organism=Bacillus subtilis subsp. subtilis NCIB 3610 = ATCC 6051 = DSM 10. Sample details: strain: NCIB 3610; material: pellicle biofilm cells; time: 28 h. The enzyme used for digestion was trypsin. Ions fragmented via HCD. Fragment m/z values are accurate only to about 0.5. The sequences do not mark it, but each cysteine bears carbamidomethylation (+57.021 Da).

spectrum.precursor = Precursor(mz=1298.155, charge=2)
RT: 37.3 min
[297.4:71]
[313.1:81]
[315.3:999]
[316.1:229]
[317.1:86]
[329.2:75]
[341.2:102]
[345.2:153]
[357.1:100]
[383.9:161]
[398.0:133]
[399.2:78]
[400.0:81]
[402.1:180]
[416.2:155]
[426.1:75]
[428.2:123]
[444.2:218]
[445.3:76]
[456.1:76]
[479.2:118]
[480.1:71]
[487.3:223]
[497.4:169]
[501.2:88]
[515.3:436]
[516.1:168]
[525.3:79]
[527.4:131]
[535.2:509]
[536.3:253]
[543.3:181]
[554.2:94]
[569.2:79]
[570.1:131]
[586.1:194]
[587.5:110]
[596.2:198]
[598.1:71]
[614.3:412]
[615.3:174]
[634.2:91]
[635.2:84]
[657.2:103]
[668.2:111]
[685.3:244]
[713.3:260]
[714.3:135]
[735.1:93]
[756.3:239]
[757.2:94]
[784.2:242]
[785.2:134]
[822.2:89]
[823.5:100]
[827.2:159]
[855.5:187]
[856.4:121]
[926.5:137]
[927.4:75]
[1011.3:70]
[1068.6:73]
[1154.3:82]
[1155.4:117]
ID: AVSSGIVVAAAAGNEGSSGSTSTVGYPAK
Assignment confidence: near certain
Modifications: none | Elemental formula: C109H179N31O42 | Backbone bonds with an ion: 10 of 28 | From protein: Subtilisin E (aprE, P04189) | Organism: Bacillus subtilis | Order taken from the database: A1-S4, A12-T23, G25-Y26, P27-K29
Marked peaks:
[297.4:71] [none]
[313.1:81] [none]
[315.3:999] [y3]
[316.1:229] [none]
[317.1:86] [none]
[329.2:75] [none]
[341.2:102] [none]
[345.2:153] [b4]
[357.1:100] [none]
[383.9:161] [none]
[398.0:133] [none]
[399.2:78] [none]
[400.0:81] [none]
[402.1:180] [b5]
[416.2:155] [none]
[426.1:75] [none]
[428.2:123] [none]
[444.2:218] [none]
[445.3:76] [none]
[456.1:76] [none]
[479.2:118] [none]
[480.1:71] [none]
[487.3:223] [a6]
[497.4:169] [none]
[501.2:88] [none]
[515.3:436] [b6]
[516.1:168] [b6+i]
[525.3:79] [none]
[527.4:131] [none]
[535.2:509] [y5]
[536.3:253] [none]
[543.3:181] [none]
[554.2:94] [none]
[569.2:79] [none]
[570.1:131] [none]
[586.1:194] [none]
[587.5:110] [none]
[596.2:198] [none]
[598.1:71] [none]
[614.3:412] [b7]
[615.3:174] [b7+i]
[634.2:91] [y6]
[635.2:84] [none]
[657.2:103] [none]
[668.2:111] [none]
[685.3:244] [none]
[713.3:260] [b8]
[714.3:135] [b8+i]
[735.1:93] [none]
[756.3:239] [none]
[757.2:94] [none]
[784.2:242] [none]
[785.2:134] [none]
[822.2:89] [none]
[823.5:100] [none]
[827.2:159] [none]
[855.5:187] [b10]
[856.4:121] [b10+i]
[926.5:137] [b11]
[927.4:75] [b11+i]
[1011.3:70] [none]
[1068.6:73] [none]
[1154.3:82] [none]
[1155.4:117] [none]